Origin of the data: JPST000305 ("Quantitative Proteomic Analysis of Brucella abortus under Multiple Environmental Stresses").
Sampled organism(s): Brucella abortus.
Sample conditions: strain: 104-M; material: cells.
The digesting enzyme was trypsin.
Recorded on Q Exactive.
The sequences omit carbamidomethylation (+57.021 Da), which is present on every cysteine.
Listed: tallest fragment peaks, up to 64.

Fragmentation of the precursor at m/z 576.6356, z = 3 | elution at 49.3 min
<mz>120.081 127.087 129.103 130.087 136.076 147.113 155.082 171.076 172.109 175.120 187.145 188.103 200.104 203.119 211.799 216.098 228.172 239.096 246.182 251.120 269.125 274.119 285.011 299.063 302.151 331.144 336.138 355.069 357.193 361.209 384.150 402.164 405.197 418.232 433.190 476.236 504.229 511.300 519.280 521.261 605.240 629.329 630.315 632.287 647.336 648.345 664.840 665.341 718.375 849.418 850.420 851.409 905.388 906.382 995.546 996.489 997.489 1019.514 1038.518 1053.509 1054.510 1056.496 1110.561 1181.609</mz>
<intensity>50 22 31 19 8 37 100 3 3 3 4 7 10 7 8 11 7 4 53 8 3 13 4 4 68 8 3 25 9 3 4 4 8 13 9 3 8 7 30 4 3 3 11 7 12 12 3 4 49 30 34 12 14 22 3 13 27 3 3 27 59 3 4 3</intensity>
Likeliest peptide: NTALFADYIAHHGVAK, 0.85
Chemical formula: C79H118N22O22; Bond coverage: 6 of 15; Measured neutral mass: 1726.885 Da; Peptide ends: one end was not made by the enzyme
Peaks accounted for:
ion	m/z
y1	147.11
y5	511.30
y9	995.55
y11	1181.61
y12(2+)	664.84
b2	216.10
y1-H2O	129.10
y1-NH3	130.09
b3-H2O	269.13
a2	188.10
imm(F)	120.08
imm(Y)	136.08
y12(2+) isotope	665.34